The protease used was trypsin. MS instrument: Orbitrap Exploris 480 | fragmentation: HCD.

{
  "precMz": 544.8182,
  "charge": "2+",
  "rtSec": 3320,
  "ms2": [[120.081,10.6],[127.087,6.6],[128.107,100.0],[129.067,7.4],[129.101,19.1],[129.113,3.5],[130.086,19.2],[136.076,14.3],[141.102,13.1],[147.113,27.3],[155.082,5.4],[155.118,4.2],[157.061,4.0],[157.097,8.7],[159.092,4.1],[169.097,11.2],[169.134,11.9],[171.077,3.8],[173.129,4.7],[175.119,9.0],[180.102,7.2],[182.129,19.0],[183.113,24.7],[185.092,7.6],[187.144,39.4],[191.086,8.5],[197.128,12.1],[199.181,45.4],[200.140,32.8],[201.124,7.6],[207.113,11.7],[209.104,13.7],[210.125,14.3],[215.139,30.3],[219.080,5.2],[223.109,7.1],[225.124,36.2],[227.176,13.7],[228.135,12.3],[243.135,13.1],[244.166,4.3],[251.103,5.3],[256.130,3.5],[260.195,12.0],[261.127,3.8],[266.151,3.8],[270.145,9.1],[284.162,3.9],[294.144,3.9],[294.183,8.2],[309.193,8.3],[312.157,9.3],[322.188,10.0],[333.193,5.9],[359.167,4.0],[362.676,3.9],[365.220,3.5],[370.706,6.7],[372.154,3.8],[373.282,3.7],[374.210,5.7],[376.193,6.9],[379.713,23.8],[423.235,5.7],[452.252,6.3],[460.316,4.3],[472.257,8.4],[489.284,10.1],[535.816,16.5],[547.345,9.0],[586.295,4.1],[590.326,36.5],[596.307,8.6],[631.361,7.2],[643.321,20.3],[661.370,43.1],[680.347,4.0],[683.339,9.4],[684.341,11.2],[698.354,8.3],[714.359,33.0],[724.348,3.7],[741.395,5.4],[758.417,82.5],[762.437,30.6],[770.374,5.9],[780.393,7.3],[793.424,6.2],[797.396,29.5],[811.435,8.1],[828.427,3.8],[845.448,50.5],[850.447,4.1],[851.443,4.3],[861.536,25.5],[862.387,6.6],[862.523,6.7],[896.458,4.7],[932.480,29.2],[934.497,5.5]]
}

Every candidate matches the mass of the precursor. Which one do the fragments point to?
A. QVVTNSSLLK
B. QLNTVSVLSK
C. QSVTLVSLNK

Answer: A
Matching the b and y ions to the spectrum gives 7 for A, 1 for B and 1 for C.

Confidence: very strong, 99%
What each peak is:
mz,ion
147.113,y(1)
260.195,y(2)
373.282,y(3)
460.316,y(4)
547.345,y(5)
762.437,y(7)
228.135,b(2)
129.101,y(1)-H2O
130.086,y(1)-NH3
210.125,b(2)-H2O
309.193,b(3)-H2O
698.354,b(7)-H2O
811.435,b(8)-H2O
200.140,a(2)
535.816,precursor-H2O(2+)
Another precursor seems to contribute: TLAHLQEGPSSGSAFK [z=3] - b(2) 215.139, y(2) 294.183, y(3) 365.220, b(4) 423.235, y(4) 452.252, y(6) 596.307, y(7) 683.339, y(8) 780.393, b(7) 793.424, b(8) 850.447